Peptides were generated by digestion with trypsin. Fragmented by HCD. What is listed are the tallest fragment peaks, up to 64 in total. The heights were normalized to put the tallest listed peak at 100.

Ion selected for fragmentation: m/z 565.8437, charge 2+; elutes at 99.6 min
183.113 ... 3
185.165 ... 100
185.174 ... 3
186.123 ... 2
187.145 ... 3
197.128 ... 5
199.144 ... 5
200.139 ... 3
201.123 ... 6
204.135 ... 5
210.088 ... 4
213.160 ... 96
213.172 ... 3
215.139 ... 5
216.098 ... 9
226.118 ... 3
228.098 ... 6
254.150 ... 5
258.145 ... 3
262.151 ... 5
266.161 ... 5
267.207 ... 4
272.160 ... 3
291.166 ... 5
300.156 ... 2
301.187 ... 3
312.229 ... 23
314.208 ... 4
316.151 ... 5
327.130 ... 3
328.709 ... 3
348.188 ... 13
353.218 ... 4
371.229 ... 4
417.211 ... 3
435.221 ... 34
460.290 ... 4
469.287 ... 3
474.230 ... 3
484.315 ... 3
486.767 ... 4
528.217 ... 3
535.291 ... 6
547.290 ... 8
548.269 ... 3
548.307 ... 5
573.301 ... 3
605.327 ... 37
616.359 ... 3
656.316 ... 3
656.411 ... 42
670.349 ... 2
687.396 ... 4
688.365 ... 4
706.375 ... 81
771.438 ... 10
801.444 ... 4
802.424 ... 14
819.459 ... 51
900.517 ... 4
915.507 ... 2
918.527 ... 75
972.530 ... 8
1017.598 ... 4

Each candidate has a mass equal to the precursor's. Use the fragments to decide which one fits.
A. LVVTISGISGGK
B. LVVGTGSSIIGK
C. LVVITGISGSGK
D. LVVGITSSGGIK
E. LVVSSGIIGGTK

Select C (LVVITGISGSGK). Series b and y, matched ions: 8 for A, 6 for B, 12 for C, 6 for D and 6 for E.

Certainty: 0.99
Peaks accounted for: int IS-H2O at 183.113 | a2 at 185.165 | y2-H2O at 186.123 | int IT-CO at 187.145 | int IT-H2O at 197.128 | int VV at 199.144 | int IS at 201.123 | y2 at 204.135 | b2 at 213.160 | int IT at 215.139 | int ITG-H2O at 254.150 | int GIS at 258.145 | int ITG at 272.160 | y3 at 291.166 | b3 at 312.229 | int VIT at 314.208 | y4 at 348.188 | int VITG at 371.229 | y5-H2O at 417.211 | y5 at 435.221 | y6 at 548.307 | y7 at 605.327 | y8-H2O at 688.365 | y8 at 706.375 | y9-H2O at 801.444 | y9 at 819.459 | y10-H2O at 900.517 | y10 at 918.527 | y11 at 1017.598